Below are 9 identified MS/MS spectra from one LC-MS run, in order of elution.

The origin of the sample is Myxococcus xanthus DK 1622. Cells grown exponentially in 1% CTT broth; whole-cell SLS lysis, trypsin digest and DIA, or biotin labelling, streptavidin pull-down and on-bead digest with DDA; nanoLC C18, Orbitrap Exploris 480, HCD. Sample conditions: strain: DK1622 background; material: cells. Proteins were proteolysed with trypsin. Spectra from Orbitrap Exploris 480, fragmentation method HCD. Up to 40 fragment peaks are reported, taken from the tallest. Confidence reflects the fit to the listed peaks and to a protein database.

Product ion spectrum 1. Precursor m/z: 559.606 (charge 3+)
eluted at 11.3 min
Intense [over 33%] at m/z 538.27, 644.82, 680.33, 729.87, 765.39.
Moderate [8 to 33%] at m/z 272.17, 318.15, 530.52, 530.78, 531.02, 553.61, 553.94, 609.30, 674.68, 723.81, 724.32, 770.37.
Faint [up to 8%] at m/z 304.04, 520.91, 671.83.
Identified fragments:
y11++: 609.30
y12++: 644.82
y13++: 680.33
y14++: 729.87
y15++: 765.39
b3: 318.15
y13-NH3++: 671.83
precursor-CH4SO+++: 538.27
precursor-H2O+++: 553.61
precursor-NH3+++: 553.94
Assignment: M[Oxidation]AVAANERDEAVASAR
Estimated confidence: good, 90%
Order taken from the database: N6-R16

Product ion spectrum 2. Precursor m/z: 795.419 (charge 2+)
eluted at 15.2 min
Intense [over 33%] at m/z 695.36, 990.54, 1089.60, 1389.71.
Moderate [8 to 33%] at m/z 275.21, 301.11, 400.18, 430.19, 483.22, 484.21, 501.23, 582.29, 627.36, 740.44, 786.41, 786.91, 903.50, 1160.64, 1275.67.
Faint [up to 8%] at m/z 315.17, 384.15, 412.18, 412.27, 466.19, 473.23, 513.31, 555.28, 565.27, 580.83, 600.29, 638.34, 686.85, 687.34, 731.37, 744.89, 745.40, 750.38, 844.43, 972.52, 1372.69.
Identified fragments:
y2: 275.21
y3: 412.27
y4: 513.31
y5: 627.36
y6: 740.44
y7: 903.50
y8: 990.54
y9: 1089.60
y10: 1160.64
y10++: 580.83
y11: 1275.67
y11++: 638.34
y12: 1389.71
y12++: 695.36
y13++: 744.89
b3: 315.17
b4: 430.19
b5: 501.23
b6: 600.29
b7: 687.34
y8-H2O: 972.52
y12-NH3: 1372.69
y12-NH3++: 686.85
b4-H2O: 412.18
b5-H2O: 483.22
b6-H2O: 582.29
a5: 473.23
precursor-H2O++: 786.41
precursor-NH3++: 786.91
internal-NDA: 301.11
internal-VNDA: 400.18
y13++ M+1: 745.40
Assignment: TVNDAVSYINTHKK
Estimated confidence: firm, 99%
Order taken from the database: none

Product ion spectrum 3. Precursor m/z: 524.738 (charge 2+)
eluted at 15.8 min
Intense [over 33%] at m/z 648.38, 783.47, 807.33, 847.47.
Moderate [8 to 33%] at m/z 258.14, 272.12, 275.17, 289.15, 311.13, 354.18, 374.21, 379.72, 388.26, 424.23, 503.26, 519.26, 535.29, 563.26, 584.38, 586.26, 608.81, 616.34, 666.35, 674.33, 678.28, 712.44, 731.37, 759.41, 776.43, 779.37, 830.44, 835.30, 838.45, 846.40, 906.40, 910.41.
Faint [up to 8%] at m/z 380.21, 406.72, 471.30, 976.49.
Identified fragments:
y4: 563.26
y5: 678.28
y6: 807.33
y7: 906.40
Assignment: AAVEDSWDR
Estimated confidence: good, 90%
Order taken from the database: S6-R9
Likely interfering peptide: AEAQLM[Oxidation]LQK (2+, m/z 524.28): b3 272.12, y2 275.17, y3 388.26, y4 535.29, y5 648.38, y6 776.43, y7 847.47

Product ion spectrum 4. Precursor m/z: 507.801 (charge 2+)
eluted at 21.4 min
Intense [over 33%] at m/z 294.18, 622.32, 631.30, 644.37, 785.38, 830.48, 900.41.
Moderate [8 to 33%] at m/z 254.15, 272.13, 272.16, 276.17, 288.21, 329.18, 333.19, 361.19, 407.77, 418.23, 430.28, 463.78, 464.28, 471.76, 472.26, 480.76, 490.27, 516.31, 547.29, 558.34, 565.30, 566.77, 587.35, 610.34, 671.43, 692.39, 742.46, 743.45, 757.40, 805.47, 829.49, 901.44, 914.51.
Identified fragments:
y2: 288.21
y4: 516.31
y5: 587.35
y5++: 294.18
y6: 644.37
y7: 743.45
y8: 830.48
b3: 272.16
b3-H2O: 254.15
Assignment: LASVGAVELR
Estimated confidence: firm, 99%
Order taken from the database: L1-A2, V7-E8, L9-R10
Likely interfering peptide: SPSALQALAR (2+, m/z 507.29): b3 272.13, y4 430.28, y5 558.34, y6 671.43, y7 742.46, y8 829.49

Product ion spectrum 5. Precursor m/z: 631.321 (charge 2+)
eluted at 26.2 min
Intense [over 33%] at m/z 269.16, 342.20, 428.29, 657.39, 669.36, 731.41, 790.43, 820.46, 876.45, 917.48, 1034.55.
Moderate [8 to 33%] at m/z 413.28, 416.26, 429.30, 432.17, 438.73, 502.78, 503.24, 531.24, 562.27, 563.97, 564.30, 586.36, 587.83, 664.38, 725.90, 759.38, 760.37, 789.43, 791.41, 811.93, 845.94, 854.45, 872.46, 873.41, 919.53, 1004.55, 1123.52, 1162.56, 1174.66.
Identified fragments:
y3: 416.26
y6: 731.41
y7: 917.48
y10: 1162.56
b5: 531.24
a5: 503.24
Assignment: VGGMWVTDIQR
Estimated confidence: good, 90%
Order taken from the database: G2-M4, V6-D8, I9-R11

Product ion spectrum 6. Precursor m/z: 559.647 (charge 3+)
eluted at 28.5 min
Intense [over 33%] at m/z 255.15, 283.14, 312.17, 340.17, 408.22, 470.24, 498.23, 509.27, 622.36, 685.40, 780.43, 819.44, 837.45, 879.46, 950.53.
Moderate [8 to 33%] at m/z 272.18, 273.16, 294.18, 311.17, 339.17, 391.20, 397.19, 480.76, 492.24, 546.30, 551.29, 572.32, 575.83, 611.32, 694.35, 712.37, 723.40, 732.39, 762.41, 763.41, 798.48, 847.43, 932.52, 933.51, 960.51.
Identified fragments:
y7: 732.39
y8: 879.46
b5: 572.32
b6: 685.40
b7: 798.48
Assignment: RISTNLLFGVENSVK
Estimated confidence: good, 90%
Order taken from the database: R1-N5, G9-K15

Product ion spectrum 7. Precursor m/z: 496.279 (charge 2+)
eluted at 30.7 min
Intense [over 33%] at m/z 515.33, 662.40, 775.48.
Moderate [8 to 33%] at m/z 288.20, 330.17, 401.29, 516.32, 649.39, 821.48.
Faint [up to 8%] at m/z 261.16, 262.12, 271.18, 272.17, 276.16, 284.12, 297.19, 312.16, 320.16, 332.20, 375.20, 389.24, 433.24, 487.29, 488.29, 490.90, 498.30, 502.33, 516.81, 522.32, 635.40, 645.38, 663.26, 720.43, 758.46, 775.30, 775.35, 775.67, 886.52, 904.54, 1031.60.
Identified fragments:
y2: 288.20
y3: 401.29
y4: 515.33
y5: 662.40
y6: 775.48
b3: 330.17
y2-NH3: 271.18
y4-NH3: 498.30
y5-NH3: 645.38
y6-NH3: 758.46
y7-H2O: 886.52
b3-H2O: 312.16
internal-LF: 261.16
internal-FN: 262.12
internal-LFN: 375.20
internal-LFNL: 488.29
Assignment: SELFNLIR
Estimated confidence: good, 90%
Order taken from the database: S1-E2, I7-R8
Likely interfering peptide: GITAFLLEK (2+, m/z 496.29): y2 276.16, y3 389.24, y4 502.33, y5 649.39, y6 720.43, y7 821.48

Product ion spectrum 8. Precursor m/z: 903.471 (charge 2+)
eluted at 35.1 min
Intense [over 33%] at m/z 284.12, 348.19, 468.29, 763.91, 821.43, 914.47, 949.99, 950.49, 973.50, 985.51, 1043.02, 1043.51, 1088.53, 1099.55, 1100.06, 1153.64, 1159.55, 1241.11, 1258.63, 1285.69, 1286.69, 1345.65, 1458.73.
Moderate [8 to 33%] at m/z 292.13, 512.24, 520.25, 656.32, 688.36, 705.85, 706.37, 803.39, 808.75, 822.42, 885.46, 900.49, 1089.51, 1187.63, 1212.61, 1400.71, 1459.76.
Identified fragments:
y6: 688.36
y7: 803.39
y9: 973.50
y10: 1088.53
y11: 1159.55
y12: 1258.63
y13: 1345.65
y14: 1458.73
b3: 348.19
Assignment: TFVLSVADGLDAEALER
Estimated confidence: firm, 99%
Order taken from the database: T1-V3, G9-L10, A12-R17

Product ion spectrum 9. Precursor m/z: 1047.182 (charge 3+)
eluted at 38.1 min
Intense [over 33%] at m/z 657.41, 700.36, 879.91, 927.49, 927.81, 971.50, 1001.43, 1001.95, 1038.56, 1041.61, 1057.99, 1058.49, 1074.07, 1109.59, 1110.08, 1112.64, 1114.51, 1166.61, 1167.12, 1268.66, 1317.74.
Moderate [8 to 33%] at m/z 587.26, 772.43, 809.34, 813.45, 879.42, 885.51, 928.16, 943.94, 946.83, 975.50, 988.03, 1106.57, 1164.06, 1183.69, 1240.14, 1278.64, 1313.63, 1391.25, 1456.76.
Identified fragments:
y8: 1001.43
y16++: 879.42
y17++: 943.94
y19++: 1057.99
y20++: 1114.51
y21++: 1164.06
y24++: 1313.63
b7: 700.36
b8: 813.45
y19++ M+1: 1058.49
Assignment: LVATEADLVLLDEPTAAMDAVAEHETMQR
Estimated confidence: good, 90%
Order taken from the database: L1-E5, A6-D7, L11-D12, P14-V21, A22-R29